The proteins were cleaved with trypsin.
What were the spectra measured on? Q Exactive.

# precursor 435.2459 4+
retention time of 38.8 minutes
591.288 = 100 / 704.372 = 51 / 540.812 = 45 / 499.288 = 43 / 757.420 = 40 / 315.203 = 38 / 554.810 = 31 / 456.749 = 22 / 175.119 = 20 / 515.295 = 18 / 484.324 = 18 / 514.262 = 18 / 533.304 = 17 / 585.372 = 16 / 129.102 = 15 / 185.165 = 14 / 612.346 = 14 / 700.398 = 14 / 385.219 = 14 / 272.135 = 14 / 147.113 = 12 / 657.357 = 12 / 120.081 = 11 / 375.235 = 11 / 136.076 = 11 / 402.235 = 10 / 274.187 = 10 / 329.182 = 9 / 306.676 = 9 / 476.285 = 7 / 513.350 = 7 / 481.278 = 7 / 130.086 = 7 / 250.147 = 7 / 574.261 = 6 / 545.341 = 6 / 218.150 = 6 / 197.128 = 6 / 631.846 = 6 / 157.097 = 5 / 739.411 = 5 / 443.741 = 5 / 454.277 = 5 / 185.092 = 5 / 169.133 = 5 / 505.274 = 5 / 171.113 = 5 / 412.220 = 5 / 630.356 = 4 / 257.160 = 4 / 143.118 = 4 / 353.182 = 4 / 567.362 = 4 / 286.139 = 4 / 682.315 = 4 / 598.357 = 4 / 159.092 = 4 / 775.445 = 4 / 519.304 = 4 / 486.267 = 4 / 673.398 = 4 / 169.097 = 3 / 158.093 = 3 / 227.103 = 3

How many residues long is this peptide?
Its length is 15 residues.

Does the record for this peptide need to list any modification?
No.

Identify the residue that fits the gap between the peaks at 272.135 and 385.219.
For a gap of 113.084, the match is leucine or isoleucine (L/I), with residue mass 113.084.

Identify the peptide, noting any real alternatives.
RDLEIERPVPGTTVR
ID confidence: very strong

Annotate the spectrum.
158.093 is y_1-NH3, 175.119 is y_1, 257.160 is y_2-NH3, 272.135 is b_2, 274.187 is y_2, 306.676 is y_6-H2O(2+), 375.235 is y_3, 385.219 is b_3, 456.749 is b_7(2+), 476.285 is y_4, 486.267 is a_4, 505.274 is b_8(2+), 514.262 is b_4, 515.295 is y_5-H2O, 533.304 is y_5, 554.810 is b_9(2+), 612.346 is y_6-H2O, 630.356 is y_6, 631.846 is b_11(2+)

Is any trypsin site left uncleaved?
missed=1; after R1.

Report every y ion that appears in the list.
y1, y2, y3, y4, y5 and y6.

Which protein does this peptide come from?
N-myc downstream regulated 1a (ndrg1a, A0A8C4I191), residues 339 to 353.